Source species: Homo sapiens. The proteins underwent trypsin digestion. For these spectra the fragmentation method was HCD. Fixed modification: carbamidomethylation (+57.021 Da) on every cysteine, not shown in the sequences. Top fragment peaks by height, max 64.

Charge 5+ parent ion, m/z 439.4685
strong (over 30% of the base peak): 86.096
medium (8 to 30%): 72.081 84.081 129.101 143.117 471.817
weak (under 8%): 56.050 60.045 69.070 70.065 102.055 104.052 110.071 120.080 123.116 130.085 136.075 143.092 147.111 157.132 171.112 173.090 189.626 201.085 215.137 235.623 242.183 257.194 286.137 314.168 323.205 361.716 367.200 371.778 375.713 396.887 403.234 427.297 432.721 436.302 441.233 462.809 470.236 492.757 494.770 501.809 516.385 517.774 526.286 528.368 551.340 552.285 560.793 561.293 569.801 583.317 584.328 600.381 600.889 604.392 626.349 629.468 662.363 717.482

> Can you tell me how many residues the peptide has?
A total of 20 residues.

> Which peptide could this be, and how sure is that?
KKDGALHMIGSLAEILLKKK (0.99)

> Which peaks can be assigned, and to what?
Imm-L/I at 86.096, Imm-K-NH3 at 84.081, b2++ at 129.101, y8++ at 471.817, internal-IG-CO at 143.117, b11++ at 569.801, b7++ at 375.713, b11-NH3++ at 561.293, Imm-M at 104.052, Imm-E at 102.055, internal-AE at 201.085, b11-H2O++ at 560.793, b7-NH3++ at 367.200, b8++ at 441.233, y4+ at 516.385, y8-H2O++ at 462.809, y5+ at 629.468, y1+ at 147.111, internal-AE-CO at 173.090, y6++ at 371.778, y7-H2O++ at 427.297, Imm-H at 110.071, y7++ at 436.302, b10++ at 526.286, b12++ at 626.349, b10-NH3++ at 517.774, internal-IG at 171.112, internal-LAE at 314.168, Imm-S at 60.045, b8-NH3++ at 432.721, y1-NH3+ at 130.085, b2+ at 257.194, y11++ at 600.381, internal-LK at 242.183

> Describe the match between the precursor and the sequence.
The calculated m/z is 439.4689, so the error is -0.8 ppm.

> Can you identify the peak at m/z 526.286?
Peak at m/z 526.286, assigned b10++: the first 10 residues (KKDGALHMIG), charge 2+.